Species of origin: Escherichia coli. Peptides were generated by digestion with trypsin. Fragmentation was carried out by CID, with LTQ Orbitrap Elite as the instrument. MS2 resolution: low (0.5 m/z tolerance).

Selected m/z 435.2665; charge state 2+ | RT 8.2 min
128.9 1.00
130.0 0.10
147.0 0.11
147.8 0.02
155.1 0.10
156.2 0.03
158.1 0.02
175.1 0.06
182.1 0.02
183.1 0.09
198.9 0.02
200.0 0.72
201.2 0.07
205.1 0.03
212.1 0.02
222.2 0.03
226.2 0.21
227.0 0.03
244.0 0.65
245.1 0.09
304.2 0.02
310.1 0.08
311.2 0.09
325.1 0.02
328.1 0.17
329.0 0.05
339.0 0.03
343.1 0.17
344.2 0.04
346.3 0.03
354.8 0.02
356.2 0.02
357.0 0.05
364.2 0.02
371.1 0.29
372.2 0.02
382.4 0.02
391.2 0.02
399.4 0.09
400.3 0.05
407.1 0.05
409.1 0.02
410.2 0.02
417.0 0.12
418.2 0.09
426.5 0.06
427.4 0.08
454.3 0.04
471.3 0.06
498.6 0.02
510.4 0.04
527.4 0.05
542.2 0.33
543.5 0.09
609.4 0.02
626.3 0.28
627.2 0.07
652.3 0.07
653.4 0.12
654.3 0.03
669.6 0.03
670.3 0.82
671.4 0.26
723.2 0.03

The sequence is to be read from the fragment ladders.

Converting the precursor at m/z 435.2665 (2+) to neutral mass gives 868.518 Da.

Starting from water plus a proton (19.018), the y series reads from the C-terminus:
y1 147.0: +128.0 = K/Q
y2 244.0: +97.0 = P
y3 343.1: +99.1 = V
y4 471.3: +128.2 = K/Q
y5 542.2: +70.9 = A
y6 670.3: +128.1 = K/Q
MH+ - last y ion: 199.2 = maybe A + K/Q; order not shown

Take a proton (1.007) as the start and read the b series from the N-terminus:
b2 200.0: +199.0 = maybe A + K/Q; order not shown
b3 328.1: +128.1 = K/Q
b 626.3: +298.2 = an unresolved gap
b 723.2: +96.9 = P
From the last b ion up to MH+ less water: 128.3 = K/Q

Reading, N- to C-terminus: [199.0 Da](K/Q)A(K/Q)VP(K/Q) (unresolved stretches are given as masses).

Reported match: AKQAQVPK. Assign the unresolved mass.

199.0 Da is AK, whose residues add up to 199.132.
Peptide mass: 868.513 Da (calculated).

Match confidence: very high
Fragment matches: 128.9 (y1-H2O+), 147.0 (y1+), 182.1 (b2-H2O+), 183.1 (b2-NH3+), 200.0 (b2+), 244.0 (y2+), 310.1 (b3-H2O+), 311.2 (b3-NH3+), 325.1 (y3-H2O+), 328.1 (b3+), 343.1 (y3+), 371.1 (a4+), 471.3 (y4+), 542.2 (y5+), 626.3 (b6+), 627.2 (b6+ isotope), 652.3 (y6-H2O+), 670.3 (y6+), 671.4 (y6+ isotope), 723.2 (b7+)